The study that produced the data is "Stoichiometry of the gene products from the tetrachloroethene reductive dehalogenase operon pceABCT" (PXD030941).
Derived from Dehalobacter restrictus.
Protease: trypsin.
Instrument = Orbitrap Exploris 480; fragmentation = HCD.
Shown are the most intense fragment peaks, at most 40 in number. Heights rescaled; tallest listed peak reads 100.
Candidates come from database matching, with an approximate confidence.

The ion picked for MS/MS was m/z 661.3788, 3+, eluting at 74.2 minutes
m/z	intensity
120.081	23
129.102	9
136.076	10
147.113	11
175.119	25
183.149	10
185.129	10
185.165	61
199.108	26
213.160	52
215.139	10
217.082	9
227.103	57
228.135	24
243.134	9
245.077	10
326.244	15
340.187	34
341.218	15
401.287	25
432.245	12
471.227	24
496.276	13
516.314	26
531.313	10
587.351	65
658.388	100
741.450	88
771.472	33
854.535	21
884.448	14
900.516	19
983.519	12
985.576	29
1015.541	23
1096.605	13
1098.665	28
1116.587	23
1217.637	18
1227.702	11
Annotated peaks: y(1) 175.119, y(3) 401.287, y(4) 516.314, y(5) 587.351, y(6) 658.388, y(7) 771.472, y(8) 900.516, y(9) 1015.541, y(10) 1116.587, y(11) 1217.637, b(2) 213.160, b(3) 326.244, a(2) 185.165, int. IA 185.129, int. LT 215.139, int. TD 217.082, int. EL 243.134, int. DE 245.077
Best candidate: VIIATGPLTTDELAADILR, high
Modified residues: none
Elemental formula: C88H152N22O29
Monoisotopic mass: 1981.1096 Da
Error: +2.5 ppm
Explained intensity: 52%
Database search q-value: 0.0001
Protein's organism: Dehalobacter restrictus
Order not fixed by the main ion series: V1-I2, A4-L8